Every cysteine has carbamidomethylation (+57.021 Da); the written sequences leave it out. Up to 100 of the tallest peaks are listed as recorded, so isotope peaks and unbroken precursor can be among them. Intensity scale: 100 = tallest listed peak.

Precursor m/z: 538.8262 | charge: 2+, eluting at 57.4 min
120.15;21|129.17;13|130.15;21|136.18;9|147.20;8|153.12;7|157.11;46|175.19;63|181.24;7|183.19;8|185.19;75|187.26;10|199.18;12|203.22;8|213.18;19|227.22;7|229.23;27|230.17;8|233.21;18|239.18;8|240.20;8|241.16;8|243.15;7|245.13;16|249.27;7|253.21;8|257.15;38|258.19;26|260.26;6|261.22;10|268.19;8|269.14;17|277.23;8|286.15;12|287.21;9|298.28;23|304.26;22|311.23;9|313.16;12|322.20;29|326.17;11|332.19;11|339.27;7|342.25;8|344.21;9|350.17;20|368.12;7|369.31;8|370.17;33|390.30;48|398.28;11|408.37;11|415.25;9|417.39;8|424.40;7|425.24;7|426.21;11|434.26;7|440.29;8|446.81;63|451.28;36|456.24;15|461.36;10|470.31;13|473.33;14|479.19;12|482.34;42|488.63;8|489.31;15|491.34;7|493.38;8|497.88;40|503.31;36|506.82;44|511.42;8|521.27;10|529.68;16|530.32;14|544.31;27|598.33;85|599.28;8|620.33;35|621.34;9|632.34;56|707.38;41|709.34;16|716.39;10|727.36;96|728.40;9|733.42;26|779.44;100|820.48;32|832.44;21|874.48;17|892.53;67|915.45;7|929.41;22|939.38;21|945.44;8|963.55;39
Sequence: IALFELSKR (confidence 99%)
Chemical formula: C50H85N13O13; Monoisotopic mass: 1075.6390 Da; Error: -1.1 ppm; Explained intensity: 34%; Observed mass: 1075.638 Da
Labelled peaks: 120.15 [imm. F], 157.11 [a2 or y1-H2O], 175.19 [y1], 185.19 [b2], 243.15 [y4-H2O(2+)], 286.15 [y2-NH3], 298.28 [b3], 390.30 [y3], 417.39 [a4], 446.81 [y7(2+)], 482.34 [y8(2+)], 503.31 [y4], 632.34 [y5], 779.44 [y6], 892.53 [y7], 963.55 [y8]

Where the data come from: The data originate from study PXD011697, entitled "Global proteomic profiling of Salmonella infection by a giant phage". Conditions of this sample: organism: Salmonella enterica serovar Typhimurium; material: cells; medium: M9CA medium with glucose. The digestion used trypsin. Instrument: Orbitrap Fusion Lumos. Fragment masses are of low resolution, good to about 0.5 m/z.